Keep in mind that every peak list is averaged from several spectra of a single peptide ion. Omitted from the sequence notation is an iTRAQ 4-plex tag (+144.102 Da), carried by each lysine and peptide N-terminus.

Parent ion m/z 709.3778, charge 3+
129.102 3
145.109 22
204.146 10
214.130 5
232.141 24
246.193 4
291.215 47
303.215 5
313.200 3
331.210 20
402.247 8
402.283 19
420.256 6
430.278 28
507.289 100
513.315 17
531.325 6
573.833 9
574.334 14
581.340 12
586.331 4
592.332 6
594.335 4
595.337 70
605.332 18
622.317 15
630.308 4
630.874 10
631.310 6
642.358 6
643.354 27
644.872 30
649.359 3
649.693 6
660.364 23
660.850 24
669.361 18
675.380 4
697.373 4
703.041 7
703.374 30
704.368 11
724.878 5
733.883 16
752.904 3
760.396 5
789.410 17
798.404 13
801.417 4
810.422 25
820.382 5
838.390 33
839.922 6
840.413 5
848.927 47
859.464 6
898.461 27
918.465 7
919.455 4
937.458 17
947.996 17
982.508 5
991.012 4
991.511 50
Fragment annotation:
y1 +K	291.215
y2 +E	420.256
y3 +S	507.289
y4 +D	622.317
y6 +ES	838.390
y7 +V	937.458
y8^2 +K	605.332
y9^2 +Q	669.361
y10^2 +E	733.883
y11^2 +E	798.404
y12^2 +T	848.927
y13^2 +V	898.461
y14^2 +V	947.996
b1 +S	232.141
b2 +V	331.210
b3 +V	430.278
b4 +T	531.325
b5 +E	660.364
b6 +E	789.410
b8^2 +QK	595.337
b9^2 +V	644.872
b11^2 +ES	752.904
b12^2 +D	810.422
b14^2 +SE	918.465
y2-18	402.247
y6-18	820.382
y7-18	919.455
y9-17^2	660.850
y10-18^2	724.878
y12-18^2	839.922
y12-17^2	840.413
b2-18	313.200
b4-18	513.315
b5-18	642.358
b8-18^2	586.331
b12-18^2	801.417
a1	204.146
a2	303.215
a3	402.283
precursor-18^3	703.374
tag ion	145.109
Proposed peptides:
  SVVTEEQKVESDSEK | almost certain, 99%
Elemental formula: C81[13C]9H152N21[15N]3O34
Share of listed intensity explained: 79%
Taxon: Plasmodium falciparum

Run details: The sample was sourced from Plasmodium falciparum. Fragmentation was done with HCD.